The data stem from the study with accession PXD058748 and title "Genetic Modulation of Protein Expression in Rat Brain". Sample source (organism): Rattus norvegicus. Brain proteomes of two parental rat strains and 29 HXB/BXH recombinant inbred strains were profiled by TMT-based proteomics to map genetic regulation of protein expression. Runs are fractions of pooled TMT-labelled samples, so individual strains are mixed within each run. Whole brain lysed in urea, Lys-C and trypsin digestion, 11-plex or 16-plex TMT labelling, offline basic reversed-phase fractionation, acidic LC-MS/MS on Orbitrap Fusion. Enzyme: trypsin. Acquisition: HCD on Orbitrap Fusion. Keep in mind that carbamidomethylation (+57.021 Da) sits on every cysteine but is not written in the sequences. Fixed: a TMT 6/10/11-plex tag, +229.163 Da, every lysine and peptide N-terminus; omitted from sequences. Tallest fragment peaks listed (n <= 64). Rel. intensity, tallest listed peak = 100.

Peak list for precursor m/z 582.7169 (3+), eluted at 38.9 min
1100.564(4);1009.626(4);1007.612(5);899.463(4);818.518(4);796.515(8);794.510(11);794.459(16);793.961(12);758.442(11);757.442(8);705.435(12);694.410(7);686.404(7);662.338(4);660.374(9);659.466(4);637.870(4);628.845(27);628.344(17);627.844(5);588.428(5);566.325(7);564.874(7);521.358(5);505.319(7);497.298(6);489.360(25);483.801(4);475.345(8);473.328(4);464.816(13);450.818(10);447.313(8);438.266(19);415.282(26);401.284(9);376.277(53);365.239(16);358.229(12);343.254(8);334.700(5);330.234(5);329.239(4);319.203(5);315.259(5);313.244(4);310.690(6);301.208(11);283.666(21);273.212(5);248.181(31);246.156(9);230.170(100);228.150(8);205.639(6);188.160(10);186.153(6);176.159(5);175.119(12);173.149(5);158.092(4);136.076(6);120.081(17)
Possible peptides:
1) LKEVISLEK (99%)
Elemental formula: C72[13C]12H147N14[15N]3O21
Mass error: +1.0 ppm
Cleavages seen: 7 of 8
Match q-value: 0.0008
Organism: Rattus norvegicus
Order not shown by the fragments: K2-E3
Peak labels:
376.277: y1
505.319: y2
705.435: y4
818.518: y5
343.254: b1
415.282: b3(2+)
464.816: b4(2+)
521.358: b5(2+)
564.874: b6(2+)
315.259: a1
230.170: whole tag